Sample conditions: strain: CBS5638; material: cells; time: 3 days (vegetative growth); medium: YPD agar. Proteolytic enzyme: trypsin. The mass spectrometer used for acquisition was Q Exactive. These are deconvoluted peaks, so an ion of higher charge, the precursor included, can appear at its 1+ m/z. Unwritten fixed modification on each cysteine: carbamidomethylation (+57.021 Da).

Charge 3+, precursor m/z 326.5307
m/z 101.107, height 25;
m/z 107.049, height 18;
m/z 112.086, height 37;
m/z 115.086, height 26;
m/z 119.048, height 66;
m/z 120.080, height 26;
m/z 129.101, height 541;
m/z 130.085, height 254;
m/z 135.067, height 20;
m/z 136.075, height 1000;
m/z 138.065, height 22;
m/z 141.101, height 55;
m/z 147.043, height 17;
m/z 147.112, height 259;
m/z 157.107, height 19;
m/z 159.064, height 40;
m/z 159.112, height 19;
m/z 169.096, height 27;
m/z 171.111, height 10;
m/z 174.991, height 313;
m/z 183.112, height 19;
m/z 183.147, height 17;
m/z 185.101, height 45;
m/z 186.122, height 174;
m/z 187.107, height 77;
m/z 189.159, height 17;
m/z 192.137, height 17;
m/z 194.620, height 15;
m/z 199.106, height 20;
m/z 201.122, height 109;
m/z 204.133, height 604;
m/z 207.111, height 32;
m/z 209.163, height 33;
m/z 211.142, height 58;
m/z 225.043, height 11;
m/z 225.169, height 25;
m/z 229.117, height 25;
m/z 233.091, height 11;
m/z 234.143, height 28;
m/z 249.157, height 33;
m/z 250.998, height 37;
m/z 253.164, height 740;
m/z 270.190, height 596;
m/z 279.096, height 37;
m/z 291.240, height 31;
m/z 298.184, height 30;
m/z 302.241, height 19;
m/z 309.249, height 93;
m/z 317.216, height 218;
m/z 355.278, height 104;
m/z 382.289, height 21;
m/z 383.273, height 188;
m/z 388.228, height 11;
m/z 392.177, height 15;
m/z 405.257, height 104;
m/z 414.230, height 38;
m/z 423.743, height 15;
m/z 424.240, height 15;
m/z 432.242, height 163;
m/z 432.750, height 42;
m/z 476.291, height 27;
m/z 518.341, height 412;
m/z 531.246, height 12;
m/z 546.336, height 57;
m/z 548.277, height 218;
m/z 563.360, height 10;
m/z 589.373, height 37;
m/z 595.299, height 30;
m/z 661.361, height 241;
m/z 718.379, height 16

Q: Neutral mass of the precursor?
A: Take the m/z, subtract 1.00728, multiply what remains by 3, and you get 976.570 Da.

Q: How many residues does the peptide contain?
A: 8 amino acid residues.

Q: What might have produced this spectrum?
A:
  RLDYILGK	0.95

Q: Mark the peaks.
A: 136.08 = imm. Y, 253.16 = b2-NH3, 204.13 = y2, 270.19 = b2, 129.10 = y1-H2O, 147.11 = y1, 130.09 = y1-NH3, 661.36 = b5, 548.28 = b4, 317.22 = y3, 186.12 = y2-H2O, 201.12 = int LD-CO, 187.11 = y2-NH3, 112.09 = imm. R-NH3, 279.10 = int DY, 229.12 = int LD, 101.11 = imm. K, 159.11 = y3++, 392.18 = int LDY, 171.11 = int LG

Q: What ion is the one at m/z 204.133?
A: The signal at m/z 204.133 corresponds to y2, namely the last 2 residues (GK), charge 1+.

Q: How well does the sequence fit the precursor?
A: The calculated m/z is 326.5308, so the error is -0.3 ppm.

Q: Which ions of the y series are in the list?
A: y1, y2 and y3.

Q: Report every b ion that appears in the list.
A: b2, b4 and b5.